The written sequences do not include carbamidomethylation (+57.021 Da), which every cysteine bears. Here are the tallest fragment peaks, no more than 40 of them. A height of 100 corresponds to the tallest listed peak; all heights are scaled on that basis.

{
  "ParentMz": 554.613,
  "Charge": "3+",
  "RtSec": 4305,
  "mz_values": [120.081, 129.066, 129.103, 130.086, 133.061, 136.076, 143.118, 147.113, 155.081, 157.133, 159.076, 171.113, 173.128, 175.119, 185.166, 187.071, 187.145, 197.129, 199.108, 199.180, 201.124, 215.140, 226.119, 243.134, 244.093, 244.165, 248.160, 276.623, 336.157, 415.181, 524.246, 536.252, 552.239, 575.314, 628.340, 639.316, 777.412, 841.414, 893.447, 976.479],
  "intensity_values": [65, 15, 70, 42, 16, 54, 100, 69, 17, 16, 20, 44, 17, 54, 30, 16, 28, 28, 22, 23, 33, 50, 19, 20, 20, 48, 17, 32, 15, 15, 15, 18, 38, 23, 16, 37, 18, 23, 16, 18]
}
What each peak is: {"147.113": "y1", "248.160": "y2", "639.316": "y5", "841.414": "y7", "171.113": "b2", "129.103": "y1-H2O", "130.086": "y1-NH3", "777.412": "y7-CH4SO", "143.118": "a2", "415.181": "int(PTSE)", "552.239": "int(PTSEH)", "120.081": "imm(F)"}
Peptide call: AVPTSEHVTTPFM[Oxidation]TK
Chance of being right: 0.90
Calculated monoisotopic mass: 1660.8131 Da; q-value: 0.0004; Observed mass: 1660.817 Da; Residues whose order the peaks leave open: A1-V2, P3-V8, P11-M13

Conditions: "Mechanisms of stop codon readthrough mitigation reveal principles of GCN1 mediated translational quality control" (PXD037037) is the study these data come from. The study covers Caenorhabditis elegans and Homo sapiens. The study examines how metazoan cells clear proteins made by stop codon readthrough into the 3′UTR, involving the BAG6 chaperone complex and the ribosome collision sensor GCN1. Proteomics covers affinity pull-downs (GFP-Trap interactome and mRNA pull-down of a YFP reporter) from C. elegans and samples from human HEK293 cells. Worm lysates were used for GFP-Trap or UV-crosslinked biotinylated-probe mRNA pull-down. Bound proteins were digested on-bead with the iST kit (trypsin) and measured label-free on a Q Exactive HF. Proteins were subjected to digestion with trypsin. Instrument and fragmentation method: Q Exactive HF, HCD.